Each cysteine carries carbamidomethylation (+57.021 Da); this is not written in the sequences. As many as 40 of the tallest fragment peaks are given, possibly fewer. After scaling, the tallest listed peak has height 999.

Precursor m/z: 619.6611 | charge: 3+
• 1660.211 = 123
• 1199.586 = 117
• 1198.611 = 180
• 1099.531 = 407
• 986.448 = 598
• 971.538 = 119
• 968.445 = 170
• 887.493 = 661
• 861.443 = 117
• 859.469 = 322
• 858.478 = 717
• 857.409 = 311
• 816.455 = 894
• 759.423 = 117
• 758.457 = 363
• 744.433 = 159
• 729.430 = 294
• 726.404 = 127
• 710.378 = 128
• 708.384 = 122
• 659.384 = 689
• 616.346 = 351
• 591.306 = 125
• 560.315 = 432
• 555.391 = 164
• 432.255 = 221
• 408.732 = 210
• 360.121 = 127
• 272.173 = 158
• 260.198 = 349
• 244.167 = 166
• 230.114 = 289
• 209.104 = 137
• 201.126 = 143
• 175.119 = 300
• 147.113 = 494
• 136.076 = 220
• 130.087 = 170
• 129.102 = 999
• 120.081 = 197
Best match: EVDRLEDELVVQKER
ID confidence: 99%
Mods: none
Chemical formula: C78H133N23O29
Calculated mass: 1855.9640 Da
Precursor error: -1.3 ppm
Intensity explained: 32%
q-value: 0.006
Measured neutral mass: 1855.961 Da
Identified fragments: {"659.384": "y5", "986.448": "b8", "560.315": "y4", "1099.531": "b9", "758.457": "y6", "857.409": "b7", "175.119": "y1", "432.255": "y3", "1198.611": "b10", "968.445": "b8-H2O", "201.126": "a2"}

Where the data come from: The enzyme used for digestion was trypsin. Data were collected on Q Exactive HF.